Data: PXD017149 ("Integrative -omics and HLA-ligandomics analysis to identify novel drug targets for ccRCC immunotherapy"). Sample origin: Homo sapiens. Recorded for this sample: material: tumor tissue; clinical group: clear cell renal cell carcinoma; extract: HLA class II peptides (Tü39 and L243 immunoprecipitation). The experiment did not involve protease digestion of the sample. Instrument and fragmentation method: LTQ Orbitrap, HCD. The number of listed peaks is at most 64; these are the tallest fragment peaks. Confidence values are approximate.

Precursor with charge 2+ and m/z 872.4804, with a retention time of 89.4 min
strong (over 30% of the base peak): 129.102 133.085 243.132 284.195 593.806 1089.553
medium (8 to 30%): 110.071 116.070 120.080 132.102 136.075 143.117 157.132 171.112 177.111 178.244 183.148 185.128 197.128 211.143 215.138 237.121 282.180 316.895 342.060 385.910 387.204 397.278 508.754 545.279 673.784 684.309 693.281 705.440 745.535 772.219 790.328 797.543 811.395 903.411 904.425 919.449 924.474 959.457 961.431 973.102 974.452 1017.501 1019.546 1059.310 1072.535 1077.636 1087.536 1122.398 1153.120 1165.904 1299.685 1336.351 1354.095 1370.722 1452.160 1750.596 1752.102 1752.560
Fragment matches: 132.102 y1, 171.112 b2, 284.195 b3, 397.278 b4, 1089.553 b10, 545.279 b10²⁺, 593.806 b11²⁺, 1299.685 b12, 1370.722 b13, 243.132 y2-H2O, 1072.535 b10-NH3, 143.117 a2, 282.180 internal-PLA, 136.075 Y immonium
Top candidate: GILLYKGDNDPLALEL
Conf.: high
Modifications: none
Elemental formula: C80H130N18O25
Monoisotopic mass: 1742.9455 Da
Explained intensity: 39%
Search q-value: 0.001
Species: Homo sapiens
Order not fixed by the main ion series: G1-I2, Y5-D10, L14-E15